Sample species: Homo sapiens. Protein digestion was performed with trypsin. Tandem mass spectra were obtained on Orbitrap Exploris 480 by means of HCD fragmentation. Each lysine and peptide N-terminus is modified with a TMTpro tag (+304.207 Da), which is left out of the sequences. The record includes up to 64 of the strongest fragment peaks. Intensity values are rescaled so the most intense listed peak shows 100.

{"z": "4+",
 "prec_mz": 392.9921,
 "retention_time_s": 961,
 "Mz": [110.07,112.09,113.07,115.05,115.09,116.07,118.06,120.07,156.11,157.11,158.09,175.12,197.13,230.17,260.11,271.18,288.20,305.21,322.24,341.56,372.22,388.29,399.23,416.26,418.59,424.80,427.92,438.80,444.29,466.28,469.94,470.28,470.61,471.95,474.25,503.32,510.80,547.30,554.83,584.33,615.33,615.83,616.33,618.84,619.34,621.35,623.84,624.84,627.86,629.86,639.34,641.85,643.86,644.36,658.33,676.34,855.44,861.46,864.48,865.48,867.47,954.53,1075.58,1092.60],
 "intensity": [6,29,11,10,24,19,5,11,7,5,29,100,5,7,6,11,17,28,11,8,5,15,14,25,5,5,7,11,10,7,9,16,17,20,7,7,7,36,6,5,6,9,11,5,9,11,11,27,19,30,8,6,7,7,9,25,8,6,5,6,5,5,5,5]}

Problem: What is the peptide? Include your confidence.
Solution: RKEMQLR
How sure: confident

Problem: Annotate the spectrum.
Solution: 112.09 (Imm-R-NH3) | 157.11 (y1-H2O) | 158.09 (y1-NH3) | 175.12 (y1) | 271.18 (y2-NH3) | 288.20 (y2) | 305.21 (cleaved tag) | 341.56 (b3^3) | 399.23 (y3-NH3) | 416.26 (y3) | 427.92 (b5^3) | 438.80 (b2-NH3^2) | 503.32 (b3-NH3^2) | 547.30 (y4) | 554.83 (y6^2) | 658.33 (y5-H2O) | 676.34 (y5)

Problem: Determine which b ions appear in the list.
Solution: b3 and b5.

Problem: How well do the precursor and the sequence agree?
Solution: The theoretical m/z is 392.9942, which gives an error of -5.4 ppm.

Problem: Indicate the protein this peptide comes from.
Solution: Splicing factor, proline- and glutamine-rich (SFPQ, P23246), residues 560 to 566.

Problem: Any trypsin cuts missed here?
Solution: 2, located after R1 and K2.